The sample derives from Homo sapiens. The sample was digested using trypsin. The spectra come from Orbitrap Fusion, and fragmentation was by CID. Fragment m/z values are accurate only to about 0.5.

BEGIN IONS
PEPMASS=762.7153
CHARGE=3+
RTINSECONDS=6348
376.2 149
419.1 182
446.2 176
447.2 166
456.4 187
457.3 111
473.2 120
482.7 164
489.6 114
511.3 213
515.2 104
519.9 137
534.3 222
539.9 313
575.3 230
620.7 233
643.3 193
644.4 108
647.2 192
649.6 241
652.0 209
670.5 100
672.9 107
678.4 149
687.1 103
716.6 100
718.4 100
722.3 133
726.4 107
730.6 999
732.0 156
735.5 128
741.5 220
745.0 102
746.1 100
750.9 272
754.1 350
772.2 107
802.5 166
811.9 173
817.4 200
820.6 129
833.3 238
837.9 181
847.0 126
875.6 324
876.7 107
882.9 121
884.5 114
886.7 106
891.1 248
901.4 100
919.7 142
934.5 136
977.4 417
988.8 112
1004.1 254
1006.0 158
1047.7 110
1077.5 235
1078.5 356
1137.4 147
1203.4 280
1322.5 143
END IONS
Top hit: (tmt)-LIHENQGQC(cam)C(cam)GLIDLMR (99%)
Formula: C92[13C]4H161N28[15N]O29S3
Calculated monoisotopic mass: 2285.1282 Da
Bonds covered: 10 of 16
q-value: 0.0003
Order not fixed by the main ion series: L1-I2, H3-E4, N5-Q6, G11-L12, L15-R17
Peak identities: 419.1 = y3, 456.4 = b2, 489.6 = y8^2, 511.3 = b7^2, 534.3 = y4, 575.3 = b8^2 or b3-H2O, 647.2 = y5, 722.3 = b4, 735.5 = b10^2, 817.4 = y7, 820.6 = b12^2, 934.5 = b14^2, 977.4 = y8, 1137.4 = y9, 1322.5 = y11